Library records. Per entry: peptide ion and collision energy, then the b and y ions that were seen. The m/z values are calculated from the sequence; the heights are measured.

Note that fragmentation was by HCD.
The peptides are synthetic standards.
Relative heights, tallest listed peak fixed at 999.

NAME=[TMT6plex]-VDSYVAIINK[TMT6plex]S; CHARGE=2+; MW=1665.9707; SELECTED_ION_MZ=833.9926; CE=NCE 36
Peak m/z	norm. int.	Ion
329.239	659	b1
444.266	999	b2
463.308	240	y2
531.298	270	b3
577.351	549	y3
690.435	539	y4
694.361	519	b4
781.471	240	b10^2+
793.429	669	b5
803.519	190	y5
864.466	899	b6
874.556	440	y6
973.624	150	y7
977.551	559	b7
1090.635	160	b8
1223.720	260	y9
1338.747	110	y10

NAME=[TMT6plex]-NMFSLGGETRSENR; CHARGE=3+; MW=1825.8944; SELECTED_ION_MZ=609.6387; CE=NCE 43
Peak m/z	norm. int.	Ion
175.119	709	y1
289.162	719	y2
331.172	50	y5^2+
344.213	999	b1
381.696	370	y6^2+
418.204	70	y3
475.254	909	b2
503.239	70	y9^2+
505.237	310	y4
559.781	30	y10^2+
603.297	60	y11^2+
622.322	450	b3
676.831	20	y12^2+
709.354	430	b4
742.352	20	y13^2+
762.385	30	y6
822.438	40	b5
826.899	60	b13^2+
879.460	50	b6
936.481	40	b7
1065.524	40	b8

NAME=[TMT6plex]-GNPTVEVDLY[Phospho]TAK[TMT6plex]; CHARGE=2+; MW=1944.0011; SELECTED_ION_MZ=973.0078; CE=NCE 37
Peak m/z	norm. int.	Ion
287.192	220	b1
376.276	999	y1
401.235	809	b2
447.313	280	y2
498.287	90	b3
548.361	310	y3
599.335	340	b4
698.403	290	b5
791.390	120	y4
827.446	380	b6
904.474	260	y5
926.514	170	b7
1019.501	190	y6
1041.541	390	b8
1118.570	170	y7
1154.625	120	b9
1247.612	80	y8

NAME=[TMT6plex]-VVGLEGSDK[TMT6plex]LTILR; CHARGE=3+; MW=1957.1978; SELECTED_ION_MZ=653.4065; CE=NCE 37
Peak m/z	norm. int.	Ion
175.119	829	y1
288.203	80	y2
329.239	639	b1
401.287	50	y3
428.307	270	b2
485.328	230	b3
486.842	999	y6^2+
502.335	80	y4
544.355	50	y7^2+
587.871	40	y8^2+
598.413	260	b4
615.419	70	y5
616.382	470	y9^2+
672.400	320	b9^2+
680.904	110	y10^2+
727.455	250	b5
728.942	210	b10^2+
737.446	90	y11^2+
765.956	450	y12^2+
779.466	400	b11^2+
784.477	60	b6
815.490	749	y13^2+
836.008	290	b12^2+
871.509	30	b7
892.550	360	b13^2+
972.677	50	y6
986.536	260	b8
1087.704	20	y7
1174.736	10	y8
1231.757	60	y9
1343.793	20	b9
1360.800	50	y10
1456.878	10	b10
1473.884	60	y11
1530.905	40	y12
1629.974	30	y13

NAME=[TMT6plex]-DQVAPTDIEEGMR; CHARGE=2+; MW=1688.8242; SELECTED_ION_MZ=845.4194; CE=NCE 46
Peak m/z	norm. int.	Ion
175.119	500	y1
306.159	40	y2
345.197	999	b1
363.181	410	y3
473.256	999	b2
492.223	240	y4
572.324	480	b3
621.266	50	y5
643.361	440	b4
734.350	410	y6
841.462	20	b6
849.377	40	y7
950.425	20	y8
956.489	160	b7
1047.478	60	y9
1118.515	30	y10
1217.583	20	y11
1345.642	20	y12

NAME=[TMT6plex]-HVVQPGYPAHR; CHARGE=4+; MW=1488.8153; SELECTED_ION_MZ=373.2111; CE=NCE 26
Peak m/z	norm. int.	Ion
156.593	20	y2^2+
175.119	220	y1
184.118	30	b1^2+
233.652	50	b2^2+
240.638	400	y4^2+
266.473	60	y7^3+
283.187	70	b3^2+
312.178	200	y2
322.169	30	y5^2+
347.216	759	b4^2+
350.680	20	y6^2+
367.229	380	b1
383.215	280	y3
395.742	60	b5^2+
399.206	190	y7^2+
424.253	170	b6^2+
463.236	70	y8^2+
466.298	390	b2
480.268	999	y4
565.366	450	b3
643.331	60	y5
693.424	270	b4
700.353	160	y6
797.405	40	y7
847.499	50	b6

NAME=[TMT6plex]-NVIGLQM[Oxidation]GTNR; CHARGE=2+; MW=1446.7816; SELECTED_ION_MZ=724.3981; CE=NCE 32
Peak m/z	norm. int.	Ion
175.119	410	y1
289.162	100	y2
344.213	909	b1
390.210	40	y3
443.282	999	b2
447.231	200	y4
556.366	689	b3
594.266	30	y5
613.387	350	b4
722.325	40	y6
726.471	390	b5
835.409	20	y7
854.530	290	b6
892.431	170	y8
1001.565	40	b7
1005.515	140	y9
1058.587	10	b8
1104.583	60	y10
1159.634	20	b9
1273.677	40	b10

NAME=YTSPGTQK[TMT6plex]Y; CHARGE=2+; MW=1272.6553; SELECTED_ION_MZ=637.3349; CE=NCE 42
Peak m/z	norm. int.	Ion
182.081	80	y1
265.118	80	b2
461.763	210	y6^2+
539.339	829	y2
667.398	470	y3
768.445	420	y4
825.467	999	y5
922.520	450	y6
1009.552	110	y7

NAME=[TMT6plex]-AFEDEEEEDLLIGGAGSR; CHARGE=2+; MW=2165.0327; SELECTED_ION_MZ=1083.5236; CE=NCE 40
Peak m/z	norm. int.	Ion
175.119	250	y1
262.151	50	y2
301.207	589	b1
319.172	80	y3
390.210	80	y4
447.231	120	y5
448.276	250	b2
504.252	290	y6
577.318	230	b3
617.337	150	y7
692.345	629	b4
730.421	140	y8
821.388	280	b5
843.505	999	y9
950.430	320	b6
958.532	160	y10
1079.473	190	b7
1087.574	130	y11
1208.516	90	b8
1216.617	130	y12
1323.543	639	b9
1345.659	110	y13
1436.627	140	b10
1474.702	230	y14
1549.711	50	b11
1589.729	100	y15
1662.795	10	b12
1718.771	50	y16
1719.816	30	b13
1865.840	50	y17
1991.928	40	b17